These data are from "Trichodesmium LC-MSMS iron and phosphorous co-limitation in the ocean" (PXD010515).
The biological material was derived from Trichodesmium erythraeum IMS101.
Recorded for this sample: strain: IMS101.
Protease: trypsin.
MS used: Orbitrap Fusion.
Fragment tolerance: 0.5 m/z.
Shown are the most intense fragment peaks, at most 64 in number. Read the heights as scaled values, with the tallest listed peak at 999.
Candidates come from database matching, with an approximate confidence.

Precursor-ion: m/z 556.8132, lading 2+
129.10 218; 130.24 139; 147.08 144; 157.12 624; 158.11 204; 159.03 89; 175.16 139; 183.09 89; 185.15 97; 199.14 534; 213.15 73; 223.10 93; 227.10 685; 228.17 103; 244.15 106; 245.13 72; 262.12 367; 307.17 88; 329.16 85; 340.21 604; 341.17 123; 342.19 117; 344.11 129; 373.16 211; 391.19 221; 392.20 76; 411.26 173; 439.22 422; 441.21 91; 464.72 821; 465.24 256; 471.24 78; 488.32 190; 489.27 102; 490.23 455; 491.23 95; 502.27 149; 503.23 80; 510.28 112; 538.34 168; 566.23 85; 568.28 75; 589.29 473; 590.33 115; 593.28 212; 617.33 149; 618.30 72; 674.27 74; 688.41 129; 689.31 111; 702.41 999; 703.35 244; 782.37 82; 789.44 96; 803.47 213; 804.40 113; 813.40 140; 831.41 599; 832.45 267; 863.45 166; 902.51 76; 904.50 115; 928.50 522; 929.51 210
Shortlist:
1. ALPELVVEDK | almost certain, 99%
Mods: none | Precursor mass error: -0.6 ppm | Matched intensity: 51% | Bonds covered: 8 of 9 | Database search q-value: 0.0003 | Protein: Protein translocase subunit SecA (secA, Q10VW7) | Residues: 591-600 | Protein's organism: Trichodesmium erythraeum | Precursor neutral mass: 1111.612 Da | Residues whose order the peaks leave open: A1-L2
Peak identities: 147.08 is y1, 262.12 is y2, 391.19 is y3, 490.23 is y4, 589.29 is y5, 702.41 is y6, 831.41 is y7, 928.50 is y8, 464.72 is y8^2+, 185.15 is b2, 411.26 is b4, 129.10 is y1-H2O, 244.15 is y2-H2O, 373.16 is y3-H2O, 813.40 is y7-H2O, 157.12 is a2, 392.20 is y3 isotope, 491.23 is y4 isotope, 590.33 is y5 isotope, 703.35 is y6 isotope, 832.45 is y7 isotope, 929.51 is y8 isotope